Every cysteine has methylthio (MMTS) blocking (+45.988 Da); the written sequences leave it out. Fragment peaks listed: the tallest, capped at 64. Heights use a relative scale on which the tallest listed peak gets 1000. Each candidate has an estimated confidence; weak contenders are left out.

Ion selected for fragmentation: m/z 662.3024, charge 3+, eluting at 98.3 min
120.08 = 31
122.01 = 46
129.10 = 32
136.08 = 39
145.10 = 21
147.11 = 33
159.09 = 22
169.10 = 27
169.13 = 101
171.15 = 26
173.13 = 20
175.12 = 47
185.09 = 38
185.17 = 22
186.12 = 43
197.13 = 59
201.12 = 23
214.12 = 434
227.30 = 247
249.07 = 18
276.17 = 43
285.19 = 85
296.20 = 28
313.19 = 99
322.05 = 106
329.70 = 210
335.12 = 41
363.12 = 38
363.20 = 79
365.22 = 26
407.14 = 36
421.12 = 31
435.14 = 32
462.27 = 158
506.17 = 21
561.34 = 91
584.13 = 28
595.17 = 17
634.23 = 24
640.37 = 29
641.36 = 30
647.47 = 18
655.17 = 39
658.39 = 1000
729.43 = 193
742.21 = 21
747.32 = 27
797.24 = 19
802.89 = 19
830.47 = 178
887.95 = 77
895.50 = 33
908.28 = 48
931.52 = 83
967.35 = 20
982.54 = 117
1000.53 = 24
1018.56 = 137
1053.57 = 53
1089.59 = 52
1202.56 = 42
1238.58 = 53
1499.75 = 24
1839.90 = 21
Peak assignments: internal AP (169.10), internal PV-CO (169.13), y1 (175.12), a3 (186.12), internal PV (197.13), b3 (214.12), internal VC (249.07), y2 (276.17), a4 (285.19), internal PVV (296.20), b4 (313.19), internal CGD (322.05), y6^2+ (329.70), y3 (363.20), y7^2+ (365.22), internal VCGD (421.12), internal CGDL (435.14), y4 (462.27), y5 (561.34), b7 (634.23), y6-NH3 (641.36), y6 (658.39), y7 (729.43), b8 (747.32), y8 (830.47), y9 (931.52), b10 (967.35), y10 (1018.56), y11 (1089.59), y12 (1238.58)
Best hit: GGVVCGDLCASTTAPVVSTR
Confidence: secure, 99%
Alternative assignments: none close
Formula: C79H137N23O28S4
Calculated monoisotopic mass: 1983.8886 Da
Error: -1.6 ppm
Matched intensity: 72%
Cleavages seen: 15 of 19
Observed mass: 1983.885 Da

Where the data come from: Organism(s): Arabidopsis thaliana. Sample conditions: strain: Col-0; material: seedlings, 7-day-old; extract: streptavidin pull-down of biotinylated proteins, on-bead trypsin digest. Digestion of the proteins employed trypsin. Mass spectrometer: Orbitrap Exploris 480. Fragmentation method: HCD.